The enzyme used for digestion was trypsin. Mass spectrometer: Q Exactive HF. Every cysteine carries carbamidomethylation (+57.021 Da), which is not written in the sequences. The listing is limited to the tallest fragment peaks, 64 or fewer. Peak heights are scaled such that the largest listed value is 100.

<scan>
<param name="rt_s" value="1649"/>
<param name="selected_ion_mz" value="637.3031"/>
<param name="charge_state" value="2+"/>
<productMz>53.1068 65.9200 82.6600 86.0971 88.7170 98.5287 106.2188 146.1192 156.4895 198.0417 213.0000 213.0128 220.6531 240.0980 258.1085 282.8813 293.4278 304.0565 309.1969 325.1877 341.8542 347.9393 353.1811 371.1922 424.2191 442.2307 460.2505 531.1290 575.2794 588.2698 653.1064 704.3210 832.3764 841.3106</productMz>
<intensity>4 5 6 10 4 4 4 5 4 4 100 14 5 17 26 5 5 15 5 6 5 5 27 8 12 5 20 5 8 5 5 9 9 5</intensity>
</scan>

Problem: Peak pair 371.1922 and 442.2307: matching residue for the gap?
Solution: Between the peaks lies a gap of 71.0385, matching alanine (A), for which the residue mass is 71.0371.

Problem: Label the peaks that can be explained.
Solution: 460.25 [y4], 575.28 [y5], 704.32 [y6], 832.38 [y7], 258.11 [b2], 371.19 [b3], 442.23 [b4], 240.10 [b2-H2O], 353.18 [b3-H2O], 424.22 [b4-H2O], 86.10 [L/I immonium]

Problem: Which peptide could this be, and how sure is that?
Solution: EQLAQEDPSTR
Certainty: confident
Not ruled out: none close